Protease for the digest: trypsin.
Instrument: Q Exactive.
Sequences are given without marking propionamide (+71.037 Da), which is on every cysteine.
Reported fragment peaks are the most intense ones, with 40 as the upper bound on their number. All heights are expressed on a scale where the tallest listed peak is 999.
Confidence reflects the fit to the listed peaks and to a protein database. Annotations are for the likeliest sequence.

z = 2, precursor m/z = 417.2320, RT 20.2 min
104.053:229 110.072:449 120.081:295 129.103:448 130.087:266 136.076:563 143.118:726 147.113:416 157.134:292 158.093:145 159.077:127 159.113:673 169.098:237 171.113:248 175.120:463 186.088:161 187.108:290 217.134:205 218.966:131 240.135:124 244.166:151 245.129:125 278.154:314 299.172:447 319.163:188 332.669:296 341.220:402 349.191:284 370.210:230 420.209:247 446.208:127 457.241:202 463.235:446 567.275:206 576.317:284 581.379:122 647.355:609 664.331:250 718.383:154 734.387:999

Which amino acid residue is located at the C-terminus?
K, that is, lysine.

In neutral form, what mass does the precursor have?
832.449 Da [(m/z − 1.00728) × 2].

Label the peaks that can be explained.
m/z 104.053: immonium M
m/z 129.103: y_1-H2O
m/z 130.087: y_1-NH3
m/z 147.113: y_1
m/z 158.093: int NA-CO
m/z 159.077: int SA
m/z 159.113: a_2
m/z 169.098: b_2-H2O
m/z 186.088: int NA
m/z 187.108: b_2
m/z 240.135: b_3-H2O
m/z 278.154: y_2
m/z 299.172: int AIN
m/z 349.191: y_3
m/z 370.210: int AINA
m/z 446.208: y_4-NH3
m/z 463.235: y_4
m/z 576.317: y_5
m/z 647.355: y_6
m/z 734.387: y_7

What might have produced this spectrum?
1) VSAINAMK (prob. 0.99)
Likely also present: VAPFTGDK [z=2] - b_2 171.113, y_3 319.163, y_4 420.209, y_5 567.275, y_6 664.331